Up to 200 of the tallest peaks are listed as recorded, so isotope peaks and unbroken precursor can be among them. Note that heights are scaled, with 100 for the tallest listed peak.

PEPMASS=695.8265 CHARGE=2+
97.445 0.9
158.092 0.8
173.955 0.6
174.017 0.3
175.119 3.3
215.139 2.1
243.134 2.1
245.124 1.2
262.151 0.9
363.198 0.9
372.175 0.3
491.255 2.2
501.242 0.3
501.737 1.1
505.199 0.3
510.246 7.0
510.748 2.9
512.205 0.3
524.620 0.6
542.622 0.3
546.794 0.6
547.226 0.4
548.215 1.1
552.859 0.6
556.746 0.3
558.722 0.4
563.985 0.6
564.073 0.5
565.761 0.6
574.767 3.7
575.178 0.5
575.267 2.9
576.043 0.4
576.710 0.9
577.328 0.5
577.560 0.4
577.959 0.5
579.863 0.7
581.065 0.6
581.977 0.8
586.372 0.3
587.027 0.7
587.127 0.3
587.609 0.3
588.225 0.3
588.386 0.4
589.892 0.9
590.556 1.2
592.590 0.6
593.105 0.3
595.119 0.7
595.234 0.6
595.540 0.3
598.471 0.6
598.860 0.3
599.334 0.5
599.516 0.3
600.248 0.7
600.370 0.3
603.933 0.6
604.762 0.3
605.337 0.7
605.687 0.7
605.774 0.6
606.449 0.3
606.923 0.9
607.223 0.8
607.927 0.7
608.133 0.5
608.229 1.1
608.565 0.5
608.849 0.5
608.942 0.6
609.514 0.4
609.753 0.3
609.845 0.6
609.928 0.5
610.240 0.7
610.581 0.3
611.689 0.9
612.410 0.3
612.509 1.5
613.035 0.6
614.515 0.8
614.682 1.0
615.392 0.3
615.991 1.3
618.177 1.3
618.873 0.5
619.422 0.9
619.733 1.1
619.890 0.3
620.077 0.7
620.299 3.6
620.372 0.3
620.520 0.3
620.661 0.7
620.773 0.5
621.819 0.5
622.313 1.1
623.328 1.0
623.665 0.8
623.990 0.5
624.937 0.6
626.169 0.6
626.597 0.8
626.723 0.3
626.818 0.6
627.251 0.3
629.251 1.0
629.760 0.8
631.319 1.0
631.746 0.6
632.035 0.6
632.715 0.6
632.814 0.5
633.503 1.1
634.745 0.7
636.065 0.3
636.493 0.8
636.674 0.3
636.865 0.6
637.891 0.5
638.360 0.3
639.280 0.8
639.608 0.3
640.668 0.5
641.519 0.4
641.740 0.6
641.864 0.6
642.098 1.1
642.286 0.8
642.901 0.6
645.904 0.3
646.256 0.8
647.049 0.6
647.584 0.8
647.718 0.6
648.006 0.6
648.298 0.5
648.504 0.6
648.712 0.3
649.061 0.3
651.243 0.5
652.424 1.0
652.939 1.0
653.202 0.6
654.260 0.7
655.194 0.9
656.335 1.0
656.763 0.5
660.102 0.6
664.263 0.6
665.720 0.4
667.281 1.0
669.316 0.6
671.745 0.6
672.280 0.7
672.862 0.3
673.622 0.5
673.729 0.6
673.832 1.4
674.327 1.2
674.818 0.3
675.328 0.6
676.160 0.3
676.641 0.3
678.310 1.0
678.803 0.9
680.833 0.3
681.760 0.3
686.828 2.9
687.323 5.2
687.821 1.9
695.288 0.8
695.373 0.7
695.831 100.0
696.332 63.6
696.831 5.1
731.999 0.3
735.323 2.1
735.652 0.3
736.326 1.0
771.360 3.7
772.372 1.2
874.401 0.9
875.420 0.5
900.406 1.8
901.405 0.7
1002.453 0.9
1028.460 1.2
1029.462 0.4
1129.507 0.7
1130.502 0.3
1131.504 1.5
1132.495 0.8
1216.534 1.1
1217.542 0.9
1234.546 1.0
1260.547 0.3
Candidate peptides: {"LEEQRDEQTSR": "90%"}
Modified residues: none
Formula: C54H91N19O24
Precursor mass error: -7.2 ppm
Protein match: Unconventional myosin-XVIIIa (Myo18a, Q9JMH9)
Taxon: Mus musculus
Observed mass: 1389.638 Da
Assignments:
y(1)-NH3	158.092
y(1)	175.119
a(2)	215.139
b(2)	243.134
y(2)-NH3	245.124
y(2)	262.151
y(3)	363.198
b(3)	372.175
y(4)	491.255
y(8)-H2O^2	501.242
y(8)-NH3^2	501.737
y(8)^2	510.246
y(8)^2 isotope	510.748
b(9)-NH3^2	556.746
y(9)-H2O^2	565.761
y(9)^2	574.767
y(9)^2 isotope	575.267
y(5)	620.299
y(10)^2	639.280
b(5)	656.335
precursor-H2O^2	686.828
precursor-NH3^2	687.323
precursor-NH3^2 isotope	687.821
precursor^2	695.831
precursor^2 isotope	696.332
precursor^2 2nd isotope	696.831
y(6)	735.323
y(6) isotope	736.326
b(6)	771.360
y(7)-NH3	874.401
b(7)	900.406
b(7) isotope	901.405
y(8)-NH3	1002.453
b(8)	1028.460
b(8) isotope	1029.462
b(9)	1129.507
b(9) isotope	1130.502
y(9)-NH3	1131.504
b(10)	1216.534
b(10) isotope	1217.542
y(10)-NH3	1260.547

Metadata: Source species: Mus musculus. Sample details: material: whole brain lysate immunoprecipitate; treatment: anti-Gαo IP, GTPγS; dose: 100 µM nucleotide; extract: gel plug in-gel tryptic digest. Digestion enzyme: trypsin. Instrument = Q Exactive Plus; fragmentation = HCD.